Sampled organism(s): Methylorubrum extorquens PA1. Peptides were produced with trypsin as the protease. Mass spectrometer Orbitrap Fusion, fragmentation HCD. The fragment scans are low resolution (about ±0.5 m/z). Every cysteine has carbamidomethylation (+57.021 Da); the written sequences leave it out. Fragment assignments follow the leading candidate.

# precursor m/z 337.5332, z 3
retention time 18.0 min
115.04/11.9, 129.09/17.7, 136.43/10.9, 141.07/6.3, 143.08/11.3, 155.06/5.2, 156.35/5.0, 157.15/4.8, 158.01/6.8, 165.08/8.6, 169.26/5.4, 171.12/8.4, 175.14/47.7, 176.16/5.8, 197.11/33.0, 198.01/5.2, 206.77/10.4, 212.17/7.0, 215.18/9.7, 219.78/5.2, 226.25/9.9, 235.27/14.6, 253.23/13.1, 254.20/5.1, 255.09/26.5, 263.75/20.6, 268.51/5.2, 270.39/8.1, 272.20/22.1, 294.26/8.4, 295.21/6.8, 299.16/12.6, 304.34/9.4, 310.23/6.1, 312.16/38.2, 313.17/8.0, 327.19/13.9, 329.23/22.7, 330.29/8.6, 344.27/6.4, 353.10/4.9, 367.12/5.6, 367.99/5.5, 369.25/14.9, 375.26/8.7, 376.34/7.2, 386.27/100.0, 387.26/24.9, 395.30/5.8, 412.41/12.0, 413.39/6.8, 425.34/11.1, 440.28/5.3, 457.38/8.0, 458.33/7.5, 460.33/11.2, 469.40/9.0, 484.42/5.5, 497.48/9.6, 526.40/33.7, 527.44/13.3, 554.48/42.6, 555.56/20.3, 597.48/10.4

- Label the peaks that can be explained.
  y1 at 175.14, b2-NH3 at 253.23, y2 at 272.20, b7-H2O++ at 304.34, b3-NH3 at 310.23, y3-NH3 at 312.16, b3 at 327.19, y3 at 329.23, y4-NH3 at 369.25, y4 at 386.27, y4 13C at 387.26, b6 at 554.48, b6 13C at 555.56

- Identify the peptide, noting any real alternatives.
  LRGLGGAGGPR - 99%

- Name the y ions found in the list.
  y1, y2, y3 and y4.